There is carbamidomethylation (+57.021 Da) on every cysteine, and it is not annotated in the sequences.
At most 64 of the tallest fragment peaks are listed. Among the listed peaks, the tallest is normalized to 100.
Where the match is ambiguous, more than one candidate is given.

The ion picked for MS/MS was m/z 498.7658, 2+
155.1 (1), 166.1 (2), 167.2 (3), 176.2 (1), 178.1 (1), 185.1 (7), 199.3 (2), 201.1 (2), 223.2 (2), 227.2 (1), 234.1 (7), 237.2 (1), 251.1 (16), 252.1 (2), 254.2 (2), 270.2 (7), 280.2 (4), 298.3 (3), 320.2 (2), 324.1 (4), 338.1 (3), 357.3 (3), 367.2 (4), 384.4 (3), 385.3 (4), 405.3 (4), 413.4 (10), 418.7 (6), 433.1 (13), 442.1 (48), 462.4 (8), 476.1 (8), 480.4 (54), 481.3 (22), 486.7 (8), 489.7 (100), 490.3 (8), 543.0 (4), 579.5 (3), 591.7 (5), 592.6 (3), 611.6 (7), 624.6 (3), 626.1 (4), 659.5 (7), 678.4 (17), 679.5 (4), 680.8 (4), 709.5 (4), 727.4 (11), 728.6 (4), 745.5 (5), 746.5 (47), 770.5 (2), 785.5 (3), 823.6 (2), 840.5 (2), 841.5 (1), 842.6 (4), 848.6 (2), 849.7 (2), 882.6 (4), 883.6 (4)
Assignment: IHSFIEDK(+8.01)
Conf.: 0.99
Elemental formula: C39[13C]6H69N9[15N]2O14
Calculated monoisotopic mass: 995.5167 Da
Precursor error: +0.3 ppm
Matched intensity: 48%
Taxon: Staphylococcus aureus
Measured neutral mass: 995.517 Da
Fragment annotation:
155.1  y1+
223.2  a2+
251.1  b2+
270.2  y2+
320.2  b3-H2O+
442.1  y7++
489.7  precursor-H2O++
659.5  y5+
709.5  b6-H2O+
727.4  b6+
728.6  b6+ isotope
746.5  y6+
842.6  b7+
883.6  y7+

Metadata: The origin of the sample is Staphylococcus aureus subsp. aureus str. Newman. Sample details: strain: Newman; material: cells; medium: chemically defined medium without methionine; treatment: methionine addition after methionine deprivation; dose: 10 mM methionine. Proteins were proteolysed with trypsin. Expect fragment mass errors of up to 0.5 m/z.